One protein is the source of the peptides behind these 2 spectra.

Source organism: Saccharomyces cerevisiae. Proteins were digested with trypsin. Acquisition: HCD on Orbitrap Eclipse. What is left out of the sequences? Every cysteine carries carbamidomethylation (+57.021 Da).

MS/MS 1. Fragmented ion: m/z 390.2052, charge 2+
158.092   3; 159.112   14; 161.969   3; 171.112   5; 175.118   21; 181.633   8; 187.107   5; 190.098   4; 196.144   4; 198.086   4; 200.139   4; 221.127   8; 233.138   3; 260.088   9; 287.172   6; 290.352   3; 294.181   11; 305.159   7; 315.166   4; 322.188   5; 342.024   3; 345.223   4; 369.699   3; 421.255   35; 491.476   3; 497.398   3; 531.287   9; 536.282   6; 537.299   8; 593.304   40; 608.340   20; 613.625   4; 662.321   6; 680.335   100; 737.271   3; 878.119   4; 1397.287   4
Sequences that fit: {"VSGDVFR": "99%"}
Marked peaks: 158.09 = y(1)-NH3, 159.11 = a(2), 175.12 = y(1), 187.11 = b(2), 260.09 = int(SGD), 305.16 = y(2)-NH3, 322.19 = y(2), 421.26 = y(3), 536.28 = y(4), 593.30 = y(5), 662.32 = y(6)-H2O, 680.34 = y(6)

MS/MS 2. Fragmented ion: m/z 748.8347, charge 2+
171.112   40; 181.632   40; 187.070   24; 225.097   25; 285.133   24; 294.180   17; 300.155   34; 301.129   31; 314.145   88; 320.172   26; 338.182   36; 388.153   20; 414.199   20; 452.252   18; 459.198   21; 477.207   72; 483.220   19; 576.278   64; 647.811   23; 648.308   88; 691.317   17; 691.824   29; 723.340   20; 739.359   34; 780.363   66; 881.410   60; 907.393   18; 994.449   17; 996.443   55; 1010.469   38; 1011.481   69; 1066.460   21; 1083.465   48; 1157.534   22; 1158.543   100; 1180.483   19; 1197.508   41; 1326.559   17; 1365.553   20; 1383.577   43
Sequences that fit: {"LGENSDTGFVYHSA": "99%"}
Marked peaks: 171.11 = b(2), 187.07 = int(GE), 225.10 = int(HS), 300.16 = b(3), 301.13 = int(YH), 314.15 = y(3), 414.20 = b(4), 459.20 = y(4)-H2O, 477.21 = y(4), 483.22 = b(5)-H2O, 576.28 = y(5), 723.34 = y(6), 780.36 = y(7), 881.41 = y(8), 996.44 = y(9), 1083.47 = y(10), 1180.48 = y(11)-NH3, 1197.51 = y(11), 1326.56 = y(12), 1365.55 = y(13)-H2O, 1383.58 = y(13)

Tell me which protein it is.
Vacuolar cation-transporting ATPase YPK9 (YPK9, Q12697).

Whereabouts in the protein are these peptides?
LGENSDTGFVYHSA (199-212), VSGDVFR (1130-1136).

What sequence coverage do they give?
Of the 1472 residues in the protein, the peptides cover 21, or 1%.